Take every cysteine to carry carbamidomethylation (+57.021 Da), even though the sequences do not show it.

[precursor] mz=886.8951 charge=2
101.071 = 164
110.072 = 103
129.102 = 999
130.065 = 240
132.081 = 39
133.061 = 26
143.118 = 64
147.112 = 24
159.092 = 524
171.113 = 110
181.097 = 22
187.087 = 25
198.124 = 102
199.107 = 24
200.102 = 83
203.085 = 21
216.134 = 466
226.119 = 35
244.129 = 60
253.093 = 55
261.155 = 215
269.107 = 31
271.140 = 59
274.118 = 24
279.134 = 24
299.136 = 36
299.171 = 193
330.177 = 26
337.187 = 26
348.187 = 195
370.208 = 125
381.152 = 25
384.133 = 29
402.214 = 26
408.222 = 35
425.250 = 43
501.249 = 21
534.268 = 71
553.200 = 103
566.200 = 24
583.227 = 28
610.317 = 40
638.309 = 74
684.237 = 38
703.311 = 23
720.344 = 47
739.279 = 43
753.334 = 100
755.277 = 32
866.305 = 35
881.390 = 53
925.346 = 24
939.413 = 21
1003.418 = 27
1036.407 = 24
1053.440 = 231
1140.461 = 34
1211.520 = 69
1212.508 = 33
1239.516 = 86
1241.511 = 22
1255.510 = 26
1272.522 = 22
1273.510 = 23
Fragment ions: {"immonium W": 159.092, "internal-SK": 216.134, "b10": 1053.440, "y2": 261.155, "y3": 348.187, "b3": 299.171, "immonium Q": 101.071, "b4": 370.208, "b2": 171.113, "immonium H": 110.072, "internal-SK-H2O": 198.124, "b7": 753.334, "b11": 1239.516, "internal-AQ": 200.102, "b6": 638.309, "y4": 534.268, "a11": 1211.520, "a2": 143.118, "y2-NH3": 244.129, "internal-AQA": 271.140, "internal-HD": 253.093, "b8": 881.390, "y5": 720.344, "internal-MH": 269.107, "internal-MHD": 384.133, "y8-NH3": 1003.418, "y10-NH3": 1255.510, "internal-WSK": 402.214, "y3-H2O": 330.177, "y1": 133.061, "internal-HDQ": 381.152, "b10-NH3": 1036.407, "internal-WS": 274.118, "y5-NH3": 703.311, "y10": 1272.522, "internal-AM": 203.085, "b5": 501.249}
Top candidate: VAQAMHDQGDWWSKN 0.99
Calculated monoisotopic mass: 1771.7737 Da
Mass error: +1.1 ppm
Explained intensity: 63%
Backbone bonds with an ion: 12 of 14
Organism: Neurospora crassa
Precursor neutral mass: 1771.776 Da
Stretches of unproven order: V1-A2, G9-D10

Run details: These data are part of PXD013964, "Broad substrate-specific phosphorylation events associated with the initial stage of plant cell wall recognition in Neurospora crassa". organism=Neurospora crassa. Sample conditions: strain: FGSC 2489; genotype: wild type; medium: Vogel's salts, pre-grown on 2% sucrose; treatment: glucomannodextrins; dose: 2 mM; time: 2 minute. Enzyme: trypsin. Mass spectrometer used: Q Exactive.